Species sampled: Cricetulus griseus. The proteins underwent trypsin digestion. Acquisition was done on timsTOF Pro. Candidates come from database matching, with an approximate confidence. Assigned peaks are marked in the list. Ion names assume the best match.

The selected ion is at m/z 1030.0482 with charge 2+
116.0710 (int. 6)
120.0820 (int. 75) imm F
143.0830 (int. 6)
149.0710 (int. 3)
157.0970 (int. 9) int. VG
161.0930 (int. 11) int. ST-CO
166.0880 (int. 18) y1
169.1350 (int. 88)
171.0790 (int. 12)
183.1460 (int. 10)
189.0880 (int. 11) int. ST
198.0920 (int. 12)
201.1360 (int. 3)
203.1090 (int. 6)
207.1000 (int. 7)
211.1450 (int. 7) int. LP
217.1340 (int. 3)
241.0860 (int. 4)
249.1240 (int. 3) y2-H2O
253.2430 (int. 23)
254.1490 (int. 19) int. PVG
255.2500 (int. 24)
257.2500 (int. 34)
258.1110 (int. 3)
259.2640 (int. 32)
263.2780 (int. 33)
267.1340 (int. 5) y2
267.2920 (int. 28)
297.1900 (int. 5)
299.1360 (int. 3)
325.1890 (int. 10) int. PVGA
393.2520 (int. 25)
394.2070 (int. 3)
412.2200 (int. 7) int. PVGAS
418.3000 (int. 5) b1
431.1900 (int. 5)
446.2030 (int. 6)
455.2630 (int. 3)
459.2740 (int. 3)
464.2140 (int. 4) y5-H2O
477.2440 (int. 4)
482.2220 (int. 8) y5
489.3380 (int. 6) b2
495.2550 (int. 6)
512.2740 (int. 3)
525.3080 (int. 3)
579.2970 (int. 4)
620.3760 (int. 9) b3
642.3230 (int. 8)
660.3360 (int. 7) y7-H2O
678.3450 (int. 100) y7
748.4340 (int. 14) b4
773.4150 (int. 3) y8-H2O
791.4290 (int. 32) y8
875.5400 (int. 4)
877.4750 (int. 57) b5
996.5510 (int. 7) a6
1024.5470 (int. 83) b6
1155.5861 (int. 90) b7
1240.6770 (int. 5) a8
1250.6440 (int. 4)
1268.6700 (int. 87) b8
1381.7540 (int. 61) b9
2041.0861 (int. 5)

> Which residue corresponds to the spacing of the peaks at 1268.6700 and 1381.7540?
The residue mass of leucine or isoleucine (L/I) is 113.0841, which matches the gap of 113.0840.

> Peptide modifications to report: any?
Yes, this peptide has a TMTpro tag on the N-terminus.

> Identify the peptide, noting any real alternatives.
(+304.21)-LAMQEFMILPVGASTF (high, 99%)